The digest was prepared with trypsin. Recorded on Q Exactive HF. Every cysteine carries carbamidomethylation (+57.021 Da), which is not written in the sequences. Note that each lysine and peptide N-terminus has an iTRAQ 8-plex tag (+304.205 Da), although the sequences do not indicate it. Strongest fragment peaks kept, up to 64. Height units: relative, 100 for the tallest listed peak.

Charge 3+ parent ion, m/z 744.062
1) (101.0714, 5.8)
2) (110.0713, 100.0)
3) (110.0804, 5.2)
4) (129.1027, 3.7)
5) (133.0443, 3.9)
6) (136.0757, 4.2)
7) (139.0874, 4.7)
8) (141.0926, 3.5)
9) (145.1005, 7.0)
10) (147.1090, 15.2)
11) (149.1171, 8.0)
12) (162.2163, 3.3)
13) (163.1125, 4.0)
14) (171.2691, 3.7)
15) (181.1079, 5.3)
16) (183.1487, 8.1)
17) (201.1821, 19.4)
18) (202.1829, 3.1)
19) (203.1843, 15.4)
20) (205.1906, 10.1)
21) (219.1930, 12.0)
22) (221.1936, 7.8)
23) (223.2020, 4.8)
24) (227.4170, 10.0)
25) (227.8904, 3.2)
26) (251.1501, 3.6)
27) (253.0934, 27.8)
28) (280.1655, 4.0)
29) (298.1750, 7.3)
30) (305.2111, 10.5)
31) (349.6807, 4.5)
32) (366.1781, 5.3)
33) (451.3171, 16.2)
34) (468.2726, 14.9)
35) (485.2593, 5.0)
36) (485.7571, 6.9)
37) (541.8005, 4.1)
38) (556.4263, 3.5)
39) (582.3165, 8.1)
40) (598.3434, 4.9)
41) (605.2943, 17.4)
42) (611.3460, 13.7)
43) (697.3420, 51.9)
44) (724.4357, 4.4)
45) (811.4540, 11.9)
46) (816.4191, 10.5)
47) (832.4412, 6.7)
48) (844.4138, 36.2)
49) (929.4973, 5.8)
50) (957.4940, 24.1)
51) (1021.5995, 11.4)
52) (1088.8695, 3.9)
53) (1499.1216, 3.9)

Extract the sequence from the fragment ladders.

Taking the precursor at m/z 744.062 with its charge of 3+, we get a neutral mass of 2229.164 Da.

Series: y; read from: C-terminus; start: water plus a proton (19.018):
y1 451.3171: +432.2993 = K(+304.21)
y2 611.3460: +160.0289 = C(+57.02)
y3 724.4357: +113.0897 = L/I
y4 811.4540: +87.0183 = S
y6 1021.5995: +210.1455 = a gap (could be L/I + P, in either order)
What remains between the final y ion and the whole peptide (MH+)? 1208.57 = residues left unassigned

b ions read from the N-terminal end; the starting point is a proton (1.007):
b1 468.2726: +467.2653 = Y with the terminal +304.21
b2 582.3165: +114.0439 = N
b3 697.3420: +115.0255 = D
b4 844.4138: +147.0718 = F
b5 957.4940: +113.0802 = L/I

From b 957.4940, y 1021.5995 and the neutral mass: 252.09 = a gap (could be D + H, in either order)

Combined: YNDFL<252.09><210.1455>SLCK. These steps give only the mass of each gap. Leu and Ile weigh the same, so both are written L.

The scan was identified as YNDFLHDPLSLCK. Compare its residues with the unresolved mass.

252.09 = HD (calculated 252.086)
210.1455 = PL (calculated 210.137)
Peptide mass: 2229.171 Da (calculated).

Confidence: high, 99%
Peak identities: 451.3171 = y1, 611.3460 = y2, 724.4357 = y3, 811.4540 = y4, 1021.5995 = y6, 468.2726 = b1, 582.3165 = b2, 697.3420 = b3, 844.4138 = b4, 957.4940 = b5, 605.2943 = b7++, 816.4191 = y11-NH3++, 929.4973 = a5, 251.1501 = int. LH, 253.0934 = int. HD, 280.1655 = int. PLS-H2O, 298.1750 = int. PLS, 366.1781 = int. LHD, 110.0713 = imm. H, 136.0757 = imm. Y, 305.2111 = tag ion